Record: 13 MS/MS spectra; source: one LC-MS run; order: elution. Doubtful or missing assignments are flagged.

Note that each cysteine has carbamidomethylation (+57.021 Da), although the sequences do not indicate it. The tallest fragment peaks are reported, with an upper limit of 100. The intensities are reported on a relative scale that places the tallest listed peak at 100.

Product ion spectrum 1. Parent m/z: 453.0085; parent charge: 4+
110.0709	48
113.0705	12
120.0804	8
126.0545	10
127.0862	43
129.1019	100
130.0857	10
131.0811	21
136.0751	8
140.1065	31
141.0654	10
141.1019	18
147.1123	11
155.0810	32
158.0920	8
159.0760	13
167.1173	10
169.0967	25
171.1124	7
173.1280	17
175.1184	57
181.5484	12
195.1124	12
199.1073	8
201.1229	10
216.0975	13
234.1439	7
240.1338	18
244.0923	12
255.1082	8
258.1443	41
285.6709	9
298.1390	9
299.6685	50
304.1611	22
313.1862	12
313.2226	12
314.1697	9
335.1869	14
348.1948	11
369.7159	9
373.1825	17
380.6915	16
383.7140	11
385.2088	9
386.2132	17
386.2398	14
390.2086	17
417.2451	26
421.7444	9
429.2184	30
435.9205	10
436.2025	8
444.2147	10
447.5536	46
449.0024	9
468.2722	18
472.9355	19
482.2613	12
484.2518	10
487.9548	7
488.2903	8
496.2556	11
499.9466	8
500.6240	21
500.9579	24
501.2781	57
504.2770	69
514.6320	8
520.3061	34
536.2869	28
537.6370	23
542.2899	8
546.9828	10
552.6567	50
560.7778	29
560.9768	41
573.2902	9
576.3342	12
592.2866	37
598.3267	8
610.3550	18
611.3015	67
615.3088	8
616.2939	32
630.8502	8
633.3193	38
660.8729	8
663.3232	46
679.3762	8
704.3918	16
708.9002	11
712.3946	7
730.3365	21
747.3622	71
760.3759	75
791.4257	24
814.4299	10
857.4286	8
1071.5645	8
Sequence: KPAEK[Propionyl]KPTTEEKKPAA [20%] / K[Propionyl]PAEKKPTTEEKKPAA [10%] / something unlisted [70%]
The peaks do not settle the modification site.
Matched peaks (best match):
ion	m/z
y3	258.14
y4	386.24
y10	1071.56
y10 2+	536.29
y15 3+	560.98
b5	610.36
b12 2+	712.39
y3-H2O	240.13
y6-H2O 2+	313.19

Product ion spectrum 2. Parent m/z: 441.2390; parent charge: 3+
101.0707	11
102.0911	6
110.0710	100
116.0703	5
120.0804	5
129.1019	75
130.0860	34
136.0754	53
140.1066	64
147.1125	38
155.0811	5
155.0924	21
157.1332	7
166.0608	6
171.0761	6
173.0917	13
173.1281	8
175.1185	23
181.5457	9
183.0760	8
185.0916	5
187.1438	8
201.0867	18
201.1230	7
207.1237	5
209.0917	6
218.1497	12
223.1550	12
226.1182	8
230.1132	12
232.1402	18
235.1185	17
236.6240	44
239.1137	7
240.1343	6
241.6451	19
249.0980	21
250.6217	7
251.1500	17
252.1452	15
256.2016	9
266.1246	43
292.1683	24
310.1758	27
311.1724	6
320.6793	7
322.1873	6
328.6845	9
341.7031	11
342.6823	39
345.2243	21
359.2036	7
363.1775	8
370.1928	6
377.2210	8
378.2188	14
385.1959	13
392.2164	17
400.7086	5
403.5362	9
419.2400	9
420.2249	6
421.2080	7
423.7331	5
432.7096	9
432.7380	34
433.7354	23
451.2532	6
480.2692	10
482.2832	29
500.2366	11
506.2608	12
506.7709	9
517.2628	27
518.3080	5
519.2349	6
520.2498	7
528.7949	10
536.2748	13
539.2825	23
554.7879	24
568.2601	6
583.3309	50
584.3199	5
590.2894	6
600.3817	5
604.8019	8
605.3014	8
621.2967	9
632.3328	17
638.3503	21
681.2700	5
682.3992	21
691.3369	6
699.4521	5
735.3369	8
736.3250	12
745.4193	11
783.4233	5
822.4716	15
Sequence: HQPHK[Propionyl]VTQYK [90%]
Modifications: propionylation on K5; Formula: C60H92N18O16; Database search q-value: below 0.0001
Matched peaks:
ion	m/z
y1	147.11
y2	310.18
y4	539.28
y5	638.35
y6	822.47
y7 2+	480.27
y8 2+	528.79
b2	266.12
b3	363.18
b4	500.24
b4 2+	250.62
b5 2+	342.68
b6	783.42
b6 2+	392.22
b8 2+	506.77
y1-H2O	129.10
y1-NH3	130.09
y3-H2O	420.22
y3-NH3	421.21
b2-NH3	249.10
b7-H2O 2+	433.74
PHK[Propionyl] internal	419.24
PHK[Propionyl]V internal	518.31
Q immonium	101.07
H immonium	110.07
Y immonium	136.08

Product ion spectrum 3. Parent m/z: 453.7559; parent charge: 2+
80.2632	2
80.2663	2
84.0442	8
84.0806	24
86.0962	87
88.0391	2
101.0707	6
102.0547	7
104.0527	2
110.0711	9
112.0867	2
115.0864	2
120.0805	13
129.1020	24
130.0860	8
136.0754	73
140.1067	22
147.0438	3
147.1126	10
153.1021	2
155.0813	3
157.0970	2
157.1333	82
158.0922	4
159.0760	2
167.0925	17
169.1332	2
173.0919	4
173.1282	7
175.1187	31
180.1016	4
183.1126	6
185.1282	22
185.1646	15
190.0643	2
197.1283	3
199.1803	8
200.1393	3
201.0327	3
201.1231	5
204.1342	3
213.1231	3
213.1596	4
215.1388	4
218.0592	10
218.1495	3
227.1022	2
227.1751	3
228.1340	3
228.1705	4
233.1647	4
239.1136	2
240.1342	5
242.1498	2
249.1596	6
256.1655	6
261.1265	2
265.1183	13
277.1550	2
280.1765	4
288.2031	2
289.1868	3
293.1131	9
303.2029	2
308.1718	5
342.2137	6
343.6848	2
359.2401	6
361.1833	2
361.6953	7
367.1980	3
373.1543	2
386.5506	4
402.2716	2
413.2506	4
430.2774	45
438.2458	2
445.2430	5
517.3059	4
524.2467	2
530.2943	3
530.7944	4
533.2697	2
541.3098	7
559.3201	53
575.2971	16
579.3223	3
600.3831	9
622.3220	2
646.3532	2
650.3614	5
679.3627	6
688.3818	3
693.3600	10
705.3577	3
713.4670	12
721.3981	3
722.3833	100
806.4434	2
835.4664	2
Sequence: ALYEAK[Propionyl]R [90%]
Modifications: propionylation on K6; Formula: C41H67N11O12; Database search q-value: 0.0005
Matched peaks:
ion	m/z
y1	175.12
y2	359.24
y3	430.28
y4	559.32
y5	722.38
y5 2+	361.70
y6	835.47
b2	185.13
y1-NH3	158.09
y2-NH3	342.21
y3-NH3	413.25
y4-H2O	541.31
y5-NH3	705.36
a2	157.13
precursor-NH3 2+	445.24
AK[Propionyl]-CO internal	228.17
LY-CO internal	249.16
AK[Propionyl] internal	256.17
YE-CO internal	265.12
LY internal	277.16
YE internal	293.11
E-H2O immonium	84.04
L/I immonium	86.10
E immonium	102.05
R-NH3 immonium	112.09
Y immonium	136.08

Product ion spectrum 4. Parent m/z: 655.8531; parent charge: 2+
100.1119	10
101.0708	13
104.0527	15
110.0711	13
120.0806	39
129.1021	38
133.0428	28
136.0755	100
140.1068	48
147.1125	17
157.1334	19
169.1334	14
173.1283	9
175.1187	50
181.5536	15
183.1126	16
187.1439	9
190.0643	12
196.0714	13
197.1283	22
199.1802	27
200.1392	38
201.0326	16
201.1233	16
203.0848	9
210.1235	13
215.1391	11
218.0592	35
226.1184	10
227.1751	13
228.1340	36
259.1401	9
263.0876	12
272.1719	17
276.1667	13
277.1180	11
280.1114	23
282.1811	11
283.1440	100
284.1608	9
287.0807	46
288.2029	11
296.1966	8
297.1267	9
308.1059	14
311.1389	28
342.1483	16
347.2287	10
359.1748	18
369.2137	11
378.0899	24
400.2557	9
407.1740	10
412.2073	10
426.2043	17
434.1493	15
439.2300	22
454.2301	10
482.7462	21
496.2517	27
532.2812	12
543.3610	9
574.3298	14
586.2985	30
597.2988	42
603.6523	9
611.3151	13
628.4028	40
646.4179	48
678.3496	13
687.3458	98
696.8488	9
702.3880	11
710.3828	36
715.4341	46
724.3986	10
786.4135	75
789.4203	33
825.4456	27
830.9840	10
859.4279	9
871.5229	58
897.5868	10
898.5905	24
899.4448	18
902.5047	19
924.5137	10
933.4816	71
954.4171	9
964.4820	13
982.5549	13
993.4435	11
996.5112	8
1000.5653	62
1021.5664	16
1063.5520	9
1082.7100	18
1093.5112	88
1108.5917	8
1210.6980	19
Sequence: YFEGVSPK[Propionyl]SLK [90%]
Modifications: propionylation on K8; Formula: C62H95N13O18; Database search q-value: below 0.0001; Taxon: Homo sapiens
Matched peaks:
ion	m/z
y1	147.11
y3	347.23
y5	628.40
y6	715.43
y8	871.52
y9	1000.57
b2	311.14
b8	964.48
b8 2+	482.75
y1-H2O	129.10
y9-H2O	982.55
a2	283.14
VSP internal	284.16
SPK[Propionyl] internal	369.21
F immonium	120.08
Y immonium	136.08

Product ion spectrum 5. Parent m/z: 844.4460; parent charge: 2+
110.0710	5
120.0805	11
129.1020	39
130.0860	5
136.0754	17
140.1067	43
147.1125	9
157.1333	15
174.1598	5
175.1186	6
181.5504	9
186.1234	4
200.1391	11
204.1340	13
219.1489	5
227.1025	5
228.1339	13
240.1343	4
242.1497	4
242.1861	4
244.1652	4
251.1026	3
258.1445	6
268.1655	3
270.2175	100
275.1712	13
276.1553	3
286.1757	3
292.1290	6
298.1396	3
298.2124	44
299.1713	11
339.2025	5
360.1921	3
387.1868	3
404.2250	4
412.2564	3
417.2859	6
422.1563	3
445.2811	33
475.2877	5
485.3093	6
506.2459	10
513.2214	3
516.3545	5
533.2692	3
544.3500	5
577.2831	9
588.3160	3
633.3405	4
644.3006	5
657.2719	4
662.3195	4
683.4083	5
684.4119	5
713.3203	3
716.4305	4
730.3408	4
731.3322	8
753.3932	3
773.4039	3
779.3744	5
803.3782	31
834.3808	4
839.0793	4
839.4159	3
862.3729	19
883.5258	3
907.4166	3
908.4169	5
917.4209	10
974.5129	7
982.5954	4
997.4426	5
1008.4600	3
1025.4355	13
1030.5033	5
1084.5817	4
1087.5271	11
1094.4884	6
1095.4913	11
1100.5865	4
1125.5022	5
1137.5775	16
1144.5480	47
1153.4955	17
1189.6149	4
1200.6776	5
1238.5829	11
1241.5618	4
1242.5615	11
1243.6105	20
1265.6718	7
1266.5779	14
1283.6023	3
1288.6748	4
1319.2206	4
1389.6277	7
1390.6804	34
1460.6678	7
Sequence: K[Propionyl]IFVGGLNPEATEEK [90%]
Modifications: propionylation on K1; Formula: C76H122N18O25; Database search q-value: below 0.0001
Matched peaks:
ion	m/z
y1	147.11
y2	276.16
y4	506.25
y5	577.28
y7	803.38
y8	917.42
y9	1030.50
y10	1087.53
y11	1144.55
y12	1243.61
y13	1390.68
b2	298.21
b3	445.28
b4	544.35
y1-H2O	129.10
y1-NH3	130.09
y2-H2O	258.14
y3-H2O	387.19
a1	157.13
a2	270.22
a3	417.29
a4	516.35
LN-CO internal	200.14
PE internal	227.10
LN internal	228.13
PEA internal	298.14
PEATEE internal	657.27
F immonium	120.08

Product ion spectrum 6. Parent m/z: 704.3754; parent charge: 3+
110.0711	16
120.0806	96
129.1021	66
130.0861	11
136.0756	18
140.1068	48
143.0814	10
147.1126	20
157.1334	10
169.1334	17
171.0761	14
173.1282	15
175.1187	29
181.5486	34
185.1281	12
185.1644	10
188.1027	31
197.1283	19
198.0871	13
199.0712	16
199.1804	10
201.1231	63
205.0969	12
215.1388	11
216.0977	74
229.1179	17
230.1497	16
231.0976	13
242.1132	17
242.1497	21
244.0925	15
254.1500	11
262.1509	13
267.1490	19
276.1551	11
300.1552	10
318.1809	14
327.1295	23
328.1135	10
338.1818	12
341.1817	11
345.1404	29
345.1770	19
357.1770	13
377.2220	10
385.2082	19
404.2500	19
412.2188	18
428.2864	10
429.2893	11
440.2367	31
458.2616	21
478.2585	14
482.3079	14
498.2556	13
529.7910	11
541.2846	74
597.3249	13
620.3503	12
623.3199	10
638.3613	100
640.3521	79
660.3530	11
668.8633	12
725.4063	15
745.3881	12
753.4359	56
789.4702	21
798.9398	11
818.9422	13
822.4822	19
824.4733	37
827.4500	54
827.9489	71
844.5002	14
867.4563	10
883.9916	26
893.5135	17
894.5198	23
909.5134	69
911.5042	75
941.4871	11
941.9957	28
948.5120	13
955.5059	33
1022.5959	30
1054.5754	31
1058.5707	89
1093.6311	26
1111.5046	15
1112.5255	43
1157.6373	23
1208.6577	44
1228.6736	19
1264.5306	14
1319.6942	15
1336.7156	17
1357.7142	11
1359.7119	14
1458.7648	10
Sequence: NTEIGFLQDALSK[Propionyl]PHGTVK [90%]
Modifications: propionylation on K13; Formula: C94H151N25O30; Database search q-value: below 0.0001; Taxon: Homo sapiens
Matched peaks:
ion	m/z
y1	147.11
y4	404.25
y6	638.36
y7	822.48
y8	909.51
y9	1022.60
y10	1093.63
y11	1208.66
y12	1336.72
y12 2+	668.86
y13 2+	725.41
y14 2+	798.94
y15 2+	827.45
y16 2+	883.99
y17 2+	948.51
b2	216.10
b3	345.14
y1-H2O	129.10
y1-NH3	130.09
y5-H2O 2+	262.15
y6-H2O	620.35
y12-NH3	1319.69
y12-NH3 2+	660.35
y15-NH3 2+	818.94
b2-H2O	198.09
b2-NH3	199.07
b3-H2O	327.13
b3-NH3	328.11
a2	188.10
EIG internal	300.16
IGF internal	318.18
LQD internal	357.18
H immonium	110.07
F immonium	120.08
y15 2+ iso1	827.95

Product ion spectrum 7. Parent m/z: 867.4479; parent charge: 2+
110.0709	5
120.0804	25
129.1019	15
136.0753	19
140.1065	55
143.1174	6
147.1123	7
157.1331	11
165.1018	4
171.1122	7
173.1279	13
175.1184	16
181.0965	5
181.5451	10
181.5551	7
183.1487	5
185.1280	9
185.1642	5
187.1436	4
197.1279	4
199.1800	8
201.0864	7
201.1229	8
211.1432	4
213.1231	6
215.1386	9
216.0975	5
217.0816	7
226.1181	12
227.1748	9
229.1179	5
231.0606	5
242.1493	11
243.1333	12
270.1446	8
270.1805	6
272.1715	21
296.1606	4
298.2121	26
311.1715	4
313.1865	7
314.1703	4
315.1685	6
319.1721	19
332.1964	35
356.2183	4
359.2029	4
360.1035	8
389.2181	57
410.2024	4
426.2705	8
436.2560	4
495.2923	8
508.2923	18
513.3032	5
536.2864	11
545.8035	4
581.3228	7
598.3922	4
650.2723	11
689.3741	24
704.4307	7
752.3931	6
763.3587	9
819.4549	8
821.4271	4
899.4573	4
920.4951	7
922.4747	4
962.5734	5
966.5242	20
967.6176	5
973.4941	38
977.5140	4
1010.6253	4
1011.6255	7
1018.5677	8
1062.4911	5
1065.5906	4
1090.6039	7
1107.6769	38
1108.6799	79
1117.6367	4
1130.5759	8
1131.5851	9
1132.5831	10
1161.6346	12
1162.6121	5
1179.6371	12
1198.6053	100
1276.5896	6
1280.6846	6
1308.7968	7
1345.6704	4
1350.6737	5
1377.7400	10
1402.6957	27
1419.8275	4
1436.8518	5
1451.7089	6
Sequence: FK[Propionyl]GFPQPILSEDGSR [90%]
Modifications: propionylation on K2; Formula: C79H120N20O24; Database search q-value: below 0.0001; Taxon: Homo sapiens
Matched peaks:
ion	m/z
y1	175.12
y3	319.17
y6	650.27
y7	763.36
y9	973.49
y11	1198.61
y12	1345.67
y13	1402.70
b2	332.20
b3	389.22
b4	536.29
b2-NH3	315.17
a4	508.29
PQPI internal	436.26
F immonium	120.08

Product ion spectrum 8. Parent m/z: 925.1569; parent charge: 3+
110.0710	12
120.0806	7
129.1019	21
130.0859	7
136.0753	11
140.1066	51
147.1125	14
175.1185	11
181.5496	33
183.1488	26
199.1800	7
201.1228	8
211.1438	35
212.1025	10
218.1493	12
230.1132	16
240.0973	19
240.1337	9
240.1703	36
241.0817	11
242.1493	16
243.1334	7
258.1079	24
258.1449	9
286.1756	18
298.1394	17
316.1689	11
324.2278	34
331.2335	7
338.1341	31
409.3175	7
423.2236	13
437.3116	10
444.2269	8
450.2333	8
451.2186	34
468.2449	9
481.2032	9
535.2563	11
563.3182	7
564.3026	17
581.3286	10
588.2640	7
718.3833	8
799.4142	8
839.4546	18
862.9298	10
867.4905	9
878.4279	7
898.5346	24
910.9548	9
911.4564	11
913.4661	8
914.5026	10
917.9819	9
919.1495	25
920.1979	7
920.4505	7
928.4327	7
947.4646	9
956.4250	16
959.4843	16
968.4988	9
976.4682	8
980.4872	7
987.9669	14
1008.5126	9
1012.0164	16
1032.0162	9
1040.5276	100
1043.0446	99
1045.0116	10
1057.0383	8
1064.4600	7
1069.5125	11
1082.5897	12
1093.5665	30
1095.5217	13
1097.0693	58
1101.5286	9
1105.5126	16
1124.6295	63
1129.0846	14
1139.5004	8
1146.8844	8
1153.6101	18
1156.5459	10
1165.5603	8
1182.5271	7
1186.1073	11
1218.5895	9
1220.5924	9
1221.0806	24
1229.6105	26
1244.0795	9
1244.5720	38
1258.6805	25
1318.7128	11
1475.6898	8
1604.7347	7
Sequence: QEPLLIGSTK[Propionyl]SNMGHPEPASGLAALAK [90%]
Modifications: propionylation on K10; Formula: C121H201N33O39S; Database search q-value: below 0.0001; Taxon: Homo sapiens
Matched peaks:
ion	m/z
y1	147.11
y2	218.15
y3	331.23
y10	898.53
y12	1124.63
y14	1318.71
y18 2+	917.98
y19 2+	968.50
y20 2+	1012.02
y21 2+	1040.53
y22 2+	1097.07
y23 2+	1153.61
y25 2+	1258.68
y25 3+	839.45
b2	258.11
b4	468.24
b5	581.33
y1-H2O	129.10
y1-NH3	130.09
y2-NH3	201.12
y21-NH3 2+	1032.02
b2-H2O	240.10
b2-NH3	241.08
b3-NH3	338.13
b4-H2O	450.23
b4-NH3	451.22
b5-H2O	563.32
b5-NH3	564.30
a2	230.11
precursor-H2O 3+	919.15
IGS-H2O internal	240.13
GLA internal	242.15
IGS internal	258.14
EPA internal	298.14
PLL internal	324.23
PLLI internal	437.31
H immonium	110.07

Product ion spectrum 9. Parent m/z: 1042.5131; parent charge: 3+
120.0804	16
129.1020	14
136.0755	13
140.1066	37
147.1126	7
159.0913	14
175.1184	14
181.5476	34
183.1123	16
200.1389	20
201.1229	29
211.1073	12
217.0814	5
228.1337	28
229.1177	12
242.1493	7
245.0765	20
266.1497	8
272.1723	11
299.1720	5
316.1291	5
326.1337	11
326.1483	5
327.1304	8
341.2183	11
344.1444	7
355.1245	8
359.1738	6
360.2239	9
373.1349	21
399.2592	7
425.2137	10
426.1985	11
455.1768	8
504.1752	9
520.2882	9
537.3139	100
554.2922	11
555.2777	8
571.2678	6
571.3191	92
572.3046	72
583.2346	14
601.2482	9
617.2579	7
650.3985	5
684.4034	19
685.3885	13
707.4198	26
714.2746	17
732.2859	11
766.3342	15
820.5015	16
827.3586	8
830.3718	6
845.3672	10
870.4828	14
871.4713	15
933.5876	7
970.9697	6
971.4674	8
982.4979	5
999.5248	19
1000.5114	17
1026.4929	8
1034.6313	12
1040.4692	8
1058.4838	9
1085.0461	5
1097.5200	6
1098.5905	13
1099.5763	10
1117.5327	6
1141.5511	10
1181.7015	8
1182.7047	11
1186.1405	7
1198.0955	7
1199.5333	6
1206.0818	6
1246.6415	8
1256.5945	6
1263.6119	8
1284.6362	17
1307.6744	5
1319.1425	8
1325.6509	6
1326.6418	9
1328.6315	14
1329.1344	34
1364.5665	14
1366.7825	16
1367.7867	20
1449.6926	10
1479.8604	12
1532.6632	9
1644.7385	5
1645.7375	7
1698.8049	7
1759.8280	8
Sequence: EVDEQMLAIQSK[Propionyl]NSSYFVEWIPN[Deamidated]NVK [25%] / EVDEQMLNVQNKNSSYFVEWIPNNVK isolated at M+1 [5%] / something unlisted [70%]
Matched peaks (best match):
ion	m/z
y1	147.11
y3	360.22
y5	572.30
y6	685.39
y7	871.47
y8	1000.51
y9	1099.58
y10	1246.64
b2	229.12
b3	344.14
b5	601.25
b6	732.29
b7	845.37
y1-H2O	129.10
y5-NH3	555.28
y8-H2O	982.50
b2-H2O	211.11
b3-H2O	326.13
b4-H2O	455.18
b5-H2O	583.23
b6-H2O	714.27
b7-H2O	827.36
b15-H2O	1698.80
a2	201.12
PN[Deamidated]N internal	327.13
DEQ-H2O internal	355.12
DEQ internal	373.13
PN[Deamidated]NV internal	426.20
DEQM internal	504.18
F immonium	120.08
Y immonium	136.08
W immonium	159.09

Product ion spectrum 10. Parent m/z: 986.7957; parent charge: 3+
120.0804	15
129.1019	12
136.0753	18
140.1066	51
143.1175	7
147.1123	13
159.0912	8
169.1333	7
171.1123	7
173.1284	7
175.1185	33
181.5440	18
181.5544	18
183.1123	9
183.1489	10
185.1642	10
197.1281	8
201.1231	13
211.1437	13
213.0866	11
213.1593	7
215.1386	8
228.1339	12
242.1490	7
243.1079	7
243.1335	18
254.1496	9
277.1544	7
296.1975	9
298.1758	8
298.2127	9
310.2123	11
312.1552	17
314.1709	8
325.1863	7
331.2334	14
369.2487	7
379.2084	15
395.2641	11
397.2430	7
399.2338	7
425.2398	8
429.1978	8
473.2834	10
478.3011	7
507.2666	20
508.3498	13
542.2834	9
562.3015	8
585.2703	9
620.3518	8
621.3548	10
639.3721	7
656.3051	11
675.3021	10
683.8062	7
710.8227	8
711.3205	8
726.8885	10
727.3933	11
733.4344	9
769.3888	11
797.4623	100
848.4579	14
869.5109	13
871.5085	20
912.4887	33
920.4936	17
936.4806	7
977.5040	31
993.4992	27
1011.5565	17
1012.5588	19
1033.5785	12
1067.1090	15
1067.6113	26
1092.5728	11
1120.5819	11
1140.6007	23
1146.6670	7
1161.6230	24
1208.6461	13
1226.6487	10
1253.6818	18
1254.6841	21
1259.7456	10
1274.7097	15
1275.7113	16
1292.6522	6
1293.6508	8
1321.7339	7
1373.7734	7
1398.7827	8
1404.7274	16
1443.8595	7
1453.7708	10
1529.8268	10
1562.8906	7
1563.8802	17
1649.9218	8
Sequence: ETVYCLNDDDETEVLK[Propionyl]EDIIQGFR isolated at M+1 [40%] / something unlisted [60%]
Matched peaks:
ion	m/z
y1	175.12
y3	379.21
y4	507.27
y5	620.35
y6	733.43
y7	848.46
y8	977.50
y9	1161.62
y10	1274.71
y11	1373.77
b2-H2O	213.09
b3-H2O	312.16
F immonium	120.08
Y immonium	136.08
y5 iso1	621.35
y10 iso1	1275.71

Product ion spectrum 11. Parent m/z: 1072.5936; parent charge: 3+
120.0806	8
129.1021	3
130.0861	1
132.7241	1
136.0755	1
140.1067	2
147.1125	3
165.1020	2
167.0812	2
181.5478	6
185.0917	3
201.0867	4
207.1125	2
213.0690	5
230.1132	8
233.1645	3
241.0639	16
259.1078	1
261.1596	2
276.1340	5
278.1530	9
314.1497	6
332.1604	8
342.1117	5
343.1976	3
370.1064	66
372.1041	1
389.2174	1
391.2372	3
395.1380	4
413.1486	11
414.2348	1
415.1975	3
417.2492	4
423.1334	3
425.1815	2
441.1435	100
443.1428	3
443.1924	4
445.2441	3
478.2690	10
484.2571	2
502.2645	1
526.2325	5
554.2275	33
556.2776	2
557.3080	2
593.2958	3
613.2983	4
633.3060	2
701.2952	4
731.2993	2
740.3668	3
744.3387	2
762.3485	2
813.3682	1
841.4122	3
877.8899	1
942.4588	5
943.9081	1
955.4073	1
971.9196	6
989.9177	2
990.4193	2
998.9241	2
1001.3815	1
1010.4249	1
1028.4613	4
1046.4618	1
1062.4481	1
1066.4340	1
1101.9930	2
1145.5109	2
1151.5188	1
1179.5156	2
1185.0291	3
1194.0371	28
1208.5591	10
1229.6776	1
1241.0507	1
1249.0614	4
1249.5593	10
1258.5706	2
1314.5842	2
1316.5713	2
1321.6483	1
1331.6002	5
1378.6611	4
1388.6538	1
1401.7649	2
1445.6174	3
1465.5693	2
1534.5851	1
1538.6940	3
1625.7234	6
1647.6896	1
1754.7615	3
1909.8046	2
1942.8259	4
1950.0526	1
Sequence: TQIAPGSQTVLGIGPGPADLIDKVTGHLK[Propionyl]LY [25%] / TQIAPGSQTVLGIGPGPADLIDK[Propionyl]VTGHLKLY [10%] / something unlisted [65%]
The peaks do not settle the modification site.
Matched peaks (best match):
ion	m/z
y10	1229.68
y18	1950.05
y27 2+	1401.76
b2	230.11
b3	343.20
b4	414.23
Y immonium	136.08

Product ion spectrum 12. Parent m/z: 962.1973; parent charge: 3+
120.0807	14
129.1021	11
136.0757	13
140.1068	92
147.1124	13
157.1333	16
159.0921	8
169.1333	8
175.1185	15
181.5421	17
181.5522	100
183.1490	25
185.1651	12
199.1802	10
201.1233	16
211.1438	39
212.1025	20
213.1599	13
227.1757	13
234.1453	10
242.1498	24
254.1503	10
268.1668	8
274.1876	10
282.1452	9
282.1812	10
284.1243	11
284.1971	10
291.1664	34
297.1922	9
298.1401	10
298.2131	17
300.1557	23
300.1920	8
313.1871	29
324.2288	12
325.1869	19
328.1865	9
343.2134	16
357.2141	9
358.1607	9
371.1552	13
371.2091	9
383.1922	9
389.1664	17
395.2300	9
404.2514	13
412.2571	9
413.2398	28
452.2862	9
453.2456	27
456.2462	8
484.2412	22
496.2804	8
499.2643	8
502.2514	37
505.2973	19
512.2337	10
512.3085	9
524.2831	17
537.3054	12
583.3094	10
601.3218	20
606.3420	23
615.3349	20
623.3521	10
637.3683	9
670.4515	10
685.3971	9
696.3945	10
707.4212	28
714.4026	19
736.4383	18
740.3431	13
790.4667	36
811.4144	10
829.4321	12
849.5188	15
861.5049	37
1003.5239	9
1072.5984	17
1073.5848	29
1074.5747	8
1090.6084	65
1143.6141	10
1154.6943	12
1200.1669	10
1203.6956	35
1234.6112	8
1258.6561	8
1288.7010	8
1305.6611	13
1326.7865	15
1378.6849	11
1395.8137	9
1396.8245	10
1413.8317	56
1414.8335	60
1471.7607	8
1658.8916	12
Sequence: ISDSVLVDIK[Propionyl]DTEPLIQTAK[Propionyl]TTLGSK [90%]
Modifications: propionylation on K10 and propionylation on K20; Formula: C127H218N30O45; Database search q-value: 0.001; Taxon: Homo sapiens
Matched peaks:
ion	m/z
y1	147.11
y2	234.15
y3	291.17
y4	404.25
y5	505.30
y6	606.34
y7	790.47
y8	861.50
y10	1090.61
y11	1203.70
y13	1413.83
y13 2+	707.42
b2	201.12
b5	502.25
b6	615.33
b7	714.40
b8	829.43
b13	1471.76
y1-H2O	129.10
y10-H2O	1072.60
y10-NH3	1073.58
y13-H2O	1395.81
b3-H2O	298.14
b5-H2O	484.24
b7-H2O	696.39
b8-H2O	811.41
b23-H2O 2+	1288.70
SVL-H2O internal	282.18
SVL internal	300.19
PLI internal	324.23
LVD internal	328.19
TAK[Propionyl] internal	357.21
SDSV internal	389.17
DIK[Propionyl] internal	413.24
PLIQ internal	452.29
VDIK[Propionyl] internal	512.31
y13-H2O iso1	1396.82
y13 iso1	1414.83

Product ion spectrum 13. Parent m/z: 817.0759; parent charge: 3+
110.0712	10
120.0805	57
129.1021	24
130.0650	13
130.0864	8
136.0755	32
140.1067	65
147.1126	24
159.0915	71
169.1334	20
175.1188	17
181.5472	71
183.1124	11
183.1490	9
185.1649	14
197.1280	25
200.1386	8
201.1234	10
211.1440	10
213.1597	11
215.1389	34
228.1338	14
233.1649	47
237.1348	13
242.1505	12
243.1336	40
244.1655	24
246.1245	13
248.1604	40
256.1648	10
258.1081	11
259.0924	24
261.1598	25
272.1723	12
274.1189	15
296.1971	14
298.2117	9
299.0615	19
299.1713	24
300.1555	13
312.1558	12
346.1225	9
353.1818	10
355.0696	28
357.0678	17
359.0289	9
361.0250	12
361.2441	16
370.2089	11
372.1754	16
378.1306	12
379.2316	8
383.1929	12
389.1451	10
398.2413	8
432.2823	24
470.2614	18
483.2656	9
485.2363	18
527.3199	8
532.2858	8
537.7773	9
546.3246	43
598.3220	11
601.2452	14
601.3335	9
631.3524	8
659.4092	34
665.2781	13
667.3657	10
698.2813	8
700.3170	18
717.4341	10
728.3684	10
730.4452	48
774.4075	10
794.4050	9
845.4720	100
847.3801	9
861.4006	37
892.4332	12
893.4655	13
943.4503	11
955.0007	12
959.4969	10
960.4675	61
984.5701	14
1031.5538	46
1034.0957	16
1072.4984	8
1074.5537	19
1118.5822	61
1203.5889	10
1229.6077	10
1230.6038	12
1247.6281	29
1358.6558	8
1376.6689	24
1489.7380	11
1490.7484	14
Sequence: LFN[Deamidated]DSSPVVLEESWDALNAITK [90%]
Modifications: deamidation on N3; Formula: C110H169N25O38; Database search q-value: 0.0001; Taxon: Homo sapiens
Matched peaks:
ion	m/z
y1	147.11
y2	248.16
y3	361.24
y4	432.28
y5	546.32
y6	659.41
y7	730.45
y8	845.47
y9	1031.55
y10	1118.58
y11	1247.63
y12	1376.67
b2	261.16
b6	665.28
b8	861.40
b9	960.47
y1-H2O	129.10
y1-NH3	130.09
y11-H2O	1229.61
y11-NH3	1230.60
y12-H2O	1358.66
a2	233.16
PV-CO internal	169.13
VL-CO internal	185.16
PV internal	197.13
LN-CO internal	200.14
VL internal	213.16
IT internal	215.14
LN internal	228.13
LE internal	243.13
SW-CO internal	246.12
EE internal	259.09
SW internal	274.12
PVV internal	296.20
ALN internal	299.17
DAL internal	300.16
EES internal	346.12
ALNA internal	370.21
LEE internal	372.18
FN[Deamidated]D internal	378.13
SWD internal	389.15
PVVLEE internal	667.37
F immonium	120.08
W immonium	159.09

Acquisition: The study's record names Escherichia coli and Homo sapiens. The sample: strain: A549; material: cells; treatment: 4% formaldehyde fixation; dose: 1 mM labeling reagent; time: 30 min labeling; medium: Ham's F-12K with 10% FBS. Digested with trypsin. Spectra were acquired by HCD fragmentation; the instrument was Orbitrap Eclipse.